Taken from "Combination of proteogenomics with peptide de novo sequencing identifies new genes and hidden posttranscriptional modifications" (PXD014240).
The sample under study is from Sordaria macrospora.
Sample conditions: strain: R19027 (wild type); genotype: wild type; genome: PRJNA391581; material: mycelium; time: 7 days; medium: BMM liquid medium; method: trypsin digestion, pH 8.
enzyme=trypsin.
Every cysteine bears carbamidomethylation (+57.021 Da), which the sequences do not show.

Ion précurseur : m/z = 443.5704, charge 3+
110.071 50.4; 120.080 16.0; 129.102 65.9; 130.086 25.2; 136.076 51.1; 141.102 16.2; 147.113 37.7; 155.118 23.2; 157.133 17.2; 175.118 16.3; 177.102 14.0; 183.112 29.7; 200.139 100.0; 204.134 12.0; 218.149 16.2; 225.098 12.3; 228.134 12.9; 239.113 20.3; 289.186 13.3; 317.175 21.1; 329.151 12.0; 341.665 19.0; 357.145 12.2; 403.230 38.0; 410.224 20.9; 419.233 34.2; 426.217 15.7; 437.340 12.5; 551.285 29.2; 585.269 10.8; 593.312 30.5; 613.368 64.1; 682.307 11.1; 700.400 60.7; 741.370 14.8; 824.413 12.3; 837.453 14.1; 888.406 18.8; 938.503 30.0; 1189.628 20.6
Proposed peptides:
* NLYTHSPINAAK (confident, 99%)
Modified residues: none
Molecular formula: C59H93N17O18
Precursor mass error: +0.7 ppm
Cleavages seen: 9 of 11
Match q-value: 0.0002
Species: Sordaria macrospora
Observed mass: 1327.689 Da
Peptide ends: one end was not made by the enzyme
Stretches of unproven order: N1-L2, P7-I8
Assigned peaks: {"110.07": "imm H", "129.10": "y1-H2O", "130.09": "y1-NH3", "136.08": "imm Y", "147.11": "y1", "200.14": "a2", "218.15": "y2", "225.10": "HS internal", "228.13": "b2", "239.11": "TH internal", "289.19": "y3", "403.23": "y4", "410.22": "y8-H2O^2", "419.23": "y8^2", "551.29": "y10^2", "613.37": "y6", "700.40": "y7", "837.45": "y8", "938.50": "y9"}